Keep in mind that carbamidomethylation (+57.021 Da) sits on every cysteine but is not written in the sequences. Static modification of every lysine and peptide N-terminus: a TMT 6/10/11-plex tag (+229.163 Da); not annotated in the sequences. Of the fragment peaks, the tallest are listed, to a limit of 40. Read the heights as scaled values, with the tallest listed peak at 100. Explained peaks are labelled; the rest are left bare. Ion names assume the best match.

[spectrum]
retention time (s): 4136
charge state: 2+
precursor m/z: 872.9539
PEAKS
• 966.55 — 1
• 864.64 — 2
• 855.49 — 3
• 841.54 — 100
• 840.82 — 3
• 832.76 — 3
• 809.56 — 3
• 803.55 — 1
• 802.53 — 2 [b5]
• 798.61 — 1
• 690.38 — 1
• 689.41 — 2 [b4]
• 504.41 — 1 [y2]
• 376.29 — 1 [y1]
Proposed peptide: MAQELYM[Oxidation]EQK
Certainty: very likely
Alternative assignments: n/a
Formula: C70[13C]8H127N15[15N]2O23S2
Explained intensity: 5%
Bonds covered: 4 of 9
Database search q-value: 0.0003
Organism: Homo sapiens

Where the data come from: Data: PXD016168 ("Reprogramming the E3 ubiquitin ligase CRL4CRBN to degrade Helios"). The sample was sourced from Homo sapiens. Conditions of this sample: run type: fraction series; strain: Jurkat; material: cells; health: T-cell acute lymphoblastic leukemia cell line; time: 4 hours; tmt channels: vehicle (DMSO) x3, ALV1 1 µM, ALV2 1 µM; fraction: 23. Digestion: trypsin. Note that the data were acquired on Orbitrap Fusion Lumos with CID fragmentation. Fragments were measured at unit resolution, so match them within 0.5 m/z.